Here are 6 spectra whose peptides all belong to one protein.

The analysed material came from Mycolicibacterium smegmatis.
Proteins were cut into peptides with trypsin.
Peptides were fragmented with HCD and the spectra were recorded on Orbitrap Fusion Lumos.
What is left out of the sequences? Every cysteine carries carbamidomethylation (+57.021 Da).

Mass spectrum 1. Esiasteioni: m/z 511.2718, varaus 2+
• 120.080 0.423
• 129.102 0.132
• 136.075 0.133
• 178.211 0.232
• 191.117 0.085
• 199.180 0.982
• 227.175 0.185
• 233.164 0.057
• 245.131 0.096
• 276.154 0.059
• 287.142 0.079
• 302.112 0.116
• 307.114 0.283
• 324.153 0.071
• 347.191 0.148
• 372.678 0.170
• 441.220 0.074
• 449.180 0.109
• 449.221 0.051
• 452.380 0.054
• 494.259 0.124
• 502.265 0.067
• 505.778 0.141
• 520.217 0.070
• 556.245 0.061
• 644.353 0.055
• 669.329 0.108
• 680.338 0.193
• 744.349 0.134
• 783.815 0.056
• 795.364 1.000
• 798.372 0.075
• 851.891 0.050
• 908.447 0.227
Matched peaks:
* 120.080 = imm. F
* 129.102 = y1-H2O
* 199.180 = a2
* 227.175 = b2
* 276.154 = y2
* 302.112 = int. DW
* 347.191 = y3
* 449.180 = int. DWF
* 494.259 = y4
* 502.265 = parent-H2O(2+)
* 520.217 = int. DWFA
* 680.338 = y5
* 795.364 = y6
* 908.447 = y7
First choice: IIDWFAEK
Estimated confidence: high

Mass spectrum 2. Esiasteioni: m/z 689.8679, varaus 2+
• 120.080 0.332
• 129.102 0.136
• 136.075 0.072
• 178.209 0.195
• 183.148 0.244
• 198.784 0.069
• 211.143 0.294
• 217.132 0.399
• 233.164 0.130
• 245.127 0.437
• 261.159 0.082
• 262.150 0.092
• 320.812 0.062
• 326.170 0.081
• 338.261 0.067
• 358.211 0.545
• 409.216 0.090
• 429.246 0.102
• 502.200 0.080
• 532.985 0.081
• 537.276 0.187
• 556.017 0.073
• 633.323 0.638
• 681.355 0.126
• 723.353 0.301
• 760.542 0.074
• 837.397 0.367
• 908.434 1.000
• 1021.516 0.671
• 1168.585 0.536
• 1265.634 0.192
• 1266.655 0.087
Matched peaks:
* 120.080 = imm. F
* 183.148 = a2
* 211.143 = b2
* 217.132 = int. PF-CO
* 233.164 = int. FL-CO
* 245.127 = int. PF
* 261.159 = int. FL
* 262.150 = y2
* 358.211 = b3
* 409.216 = y3
* 429.246 = int. PFLA
* 537.276 = y4
* 633.323 = y10(2+)
* 681.355 = parent-NH3(2+)
* 723.353 = y5
* 837.397 = y6
* 908.434 = y7
* 1021.516 = y8
* 1168.585 = y9
* 1265.634 = y10
First choice: IPFLANWQFSR
Estimated confidence: high

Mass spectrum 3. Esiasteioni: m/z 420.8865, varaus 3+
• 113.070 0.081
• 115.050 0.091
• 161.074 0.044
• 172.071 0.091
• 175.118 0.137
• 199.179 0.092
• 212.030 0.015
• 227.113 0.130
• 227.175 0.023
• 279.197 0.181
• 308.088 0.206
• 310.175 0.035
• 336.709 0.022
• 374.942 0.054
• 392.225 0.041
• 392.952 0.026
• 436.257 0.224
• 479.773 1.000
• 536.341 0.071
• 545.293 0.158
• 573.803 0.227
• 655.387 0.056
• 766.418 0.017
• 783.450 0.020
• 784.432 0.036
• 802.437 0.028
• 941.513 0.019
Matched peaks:
* 115.050 = b2
* 172.071 = b3
* 175.118 = y1
* 199.179 = int. LL-CO
* 227.175 = int. LL
* 279.197 = y4(2+)
* 336.709 = y5(2+)
* 392.225 = y6-NH3(2+)
* 436.257 = y7(2+)
* 479.773 = y8(2+)
* 545.293 = y9(2+)
* 573.803 = y10(2+)
* 655.387 = y5-NH3
* 783.450 = y6-NH3
* 941.513 = y8-NH3
First choice: GGGMSAQDLLRR
Estimated confidence: high

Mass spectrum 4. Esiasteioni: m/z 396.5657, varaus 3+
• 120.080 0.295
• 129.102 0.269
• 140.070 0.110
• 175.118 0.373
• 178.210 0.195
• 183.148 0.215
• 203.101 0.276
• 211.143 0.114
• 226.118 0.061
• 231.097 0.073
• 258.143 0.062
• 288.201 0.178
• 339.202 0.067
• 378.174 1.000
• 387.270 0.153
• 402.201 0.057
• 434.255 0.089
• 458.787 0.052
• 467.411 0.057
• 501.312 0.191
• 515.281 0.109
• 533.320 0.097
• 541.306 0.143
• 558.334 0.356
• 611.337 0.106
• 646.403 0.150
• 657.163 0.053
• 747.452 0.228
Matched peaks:
* 175.118 = y1
* 203.101 = a2
* 231.097 = b2
* 434.255 = y3
* 533.320 = y4
* 646.403 = y5
* 747.452 = y6
First choice: TEPLTLVMKR
Estimated confidence: high

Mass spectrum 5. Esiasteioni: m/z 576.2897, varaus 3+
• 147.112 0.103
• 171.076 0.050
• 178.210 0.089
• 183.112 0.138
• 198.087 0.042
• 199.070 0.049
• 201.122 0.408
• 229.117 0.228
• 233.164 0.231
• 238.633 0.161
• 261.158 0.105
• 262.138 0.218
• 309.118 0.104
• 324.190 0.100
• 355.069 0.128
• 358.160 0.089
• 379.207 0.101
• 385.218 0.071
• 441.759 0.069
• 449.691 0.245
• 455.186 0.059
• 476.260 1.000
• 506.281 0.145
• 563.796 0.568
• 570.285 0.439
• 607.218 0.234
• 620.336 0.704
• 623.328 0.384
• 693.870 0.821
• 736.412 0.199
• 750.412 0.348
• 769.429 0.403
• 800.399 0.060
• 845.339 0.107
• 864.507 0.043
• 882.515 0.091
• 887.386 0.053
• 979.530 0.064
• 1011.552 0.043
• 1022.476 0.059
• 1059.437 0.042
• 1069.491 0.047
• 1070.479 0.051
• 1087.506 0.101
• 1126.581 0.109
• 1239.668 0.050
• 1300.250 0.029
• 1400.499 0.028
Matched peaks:
* 198.087 = b2-H2O
* 199.070 = b2-NH3
* 238.633 = y4(2+)
* 379.207 = y3
* 455.186 = b4-H2O
* 476.260 = y4
* 570.285 = parent-H2O(3+)
* 623.328 = y5
* 736.412 = y6
* 845.339 = b7-H2O
* 864.507 = y7
* 979.530 = y8
* 1087.506 = b9-NH3
First choice: QSQEQFDKLFPGFR
Estimated confidence: high
Probable second peptide in the scan: EVIFLDELPRNPTGK [z=3] - y1 147.112, b2 229.117, y7 769.429, y8 882.515, y9 1011.552, y10 1126.581, y11 1239.668

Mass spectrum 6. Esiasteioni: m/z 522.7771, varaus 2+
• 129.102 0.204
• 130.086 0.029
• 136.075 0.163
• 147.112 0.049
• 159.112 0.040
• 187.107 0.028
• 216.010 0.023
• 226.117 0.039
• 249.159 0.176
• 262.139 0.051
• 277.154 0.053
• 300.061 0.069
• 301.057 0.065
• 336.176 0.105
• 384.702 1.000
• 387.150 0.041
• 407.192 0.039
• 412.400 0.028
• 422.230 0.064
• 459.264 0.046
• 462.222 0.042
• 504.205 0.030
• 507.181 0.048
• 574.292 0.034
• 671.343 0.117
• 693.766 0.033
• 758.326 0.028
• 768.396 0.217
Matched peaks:
* 136.075 = imm. Y
* 249.159 = a2
* 277.154 = b2
* 336.176 = y6(2+)
* 384.702 = y7(2+)
* 459.264 = y4
* 574.292 = y5
* 671.343 = y6
* 768.396 = y7
First choice: YLPPDNAVR
Estimated confidence: high

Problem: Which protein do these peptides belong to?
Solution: Trehalose monomycolate exporter MmpL3 (mmpL3, A0QP27).

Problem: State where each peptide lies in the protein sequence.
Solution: IPFLANWQFSR (356-366), IIDWFAEK (368-375), YLPPDNAVR (431-439), QSQEQFDKLFPGFR (440-453), TEPLTLVMKR (454-463), GGGMSAQDLLRR (998-1009).

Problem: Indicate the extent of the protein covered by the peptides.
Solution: They cover 6% of the protein, 64 of its 1013 residues.